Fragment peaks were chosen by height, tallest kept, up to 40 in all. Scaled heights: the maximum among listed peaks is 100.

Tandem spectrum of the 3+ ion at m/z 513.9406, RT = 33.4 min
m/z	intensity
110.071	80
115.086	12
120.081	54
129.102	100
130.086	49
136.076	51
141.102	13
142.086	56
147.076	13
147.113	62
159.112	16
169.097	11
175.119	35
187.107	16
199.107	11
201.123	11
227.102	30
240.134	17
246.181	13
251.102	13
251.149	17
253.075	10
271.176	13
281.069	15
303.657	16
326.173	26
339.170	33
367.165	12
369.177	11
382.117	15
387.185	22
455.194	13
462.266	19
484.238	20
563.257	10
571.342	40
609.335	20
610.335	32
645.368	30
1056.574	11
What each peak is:
147.113,y_1 +K
246.181,y_2 +V
571.342,y_5 +PEV
1056.574,y_9
387.185,b_3 +K(cm)EA
484.238,b_4 +P
129.102,y_1-H2O
130.086,y_1-NH3
369.177,b_3-H2O
159.112,a_1
326.173,internal PEV
455.194,internal PPME
Ranked matches: {"K(cm)EAPPMEKPEVVK": 0.40}

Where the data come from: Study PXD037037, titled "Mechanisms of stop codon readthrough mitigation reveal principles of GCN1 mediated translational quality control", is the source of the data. The study covers Caenorhabditis elegans and Homo sapiens. For digestion, trypsin was used. Spectra were recorded on Q Exactive HF using HCD fragmentation.